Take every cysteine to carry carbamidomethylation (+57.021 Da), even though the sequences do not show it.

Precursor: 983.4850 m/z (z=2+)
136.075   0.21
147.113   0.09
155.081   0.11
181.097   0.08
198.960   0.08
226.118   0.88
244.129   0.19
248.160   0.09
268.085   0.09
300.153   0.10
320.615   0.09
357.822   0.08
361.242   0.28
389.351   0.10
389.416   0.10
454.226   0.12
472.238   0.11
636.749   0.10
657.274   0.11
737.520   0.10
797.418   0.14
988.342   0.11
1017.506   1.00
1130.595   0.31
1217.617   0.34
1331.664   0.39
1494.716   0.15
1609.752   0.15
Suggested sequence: ATALDYNSIGYCYILTK (prob. 0.75); alternatively ATALDYNSIGYCYLLTK (prob. 0.20)
The sequence fits with Ile and with Leu.
Precursor neutral mass: 1964.955 Da
Labelled peaks, taking the likeliest candidate:
mz,ion
136.075,Y immonium
147.113,y1
155.081,b2-H2O
226.118,b3-H2O
244.129,b3
248.160,y2
300.153,int(ALD)
361.242,y3
454.226,b5-H2O
472.238,b5
797.418,y6
1017.506,y8
1130.595,y9
1217.617,y10
1331.664,y11
1494.716,y12
1609.752,y13

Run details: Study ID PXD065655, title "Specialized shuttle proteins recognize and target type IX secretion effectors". The biological material was derived from Flavobacterium johnsoniae. Sample conditions: strain: CJ1827 (streptomycin-resistant derivative of ATCC 17061); material: cell lysate; medium: Casitone Yeast Extract (CYE); extract: anti-GFP co-immunoprecipitation after DSSO cross-linking. Proteins were digested with trypsin. The mass spectrometer was Q Exactive Plus. The software merged each recognised isotope cluster into one peak at charge 1.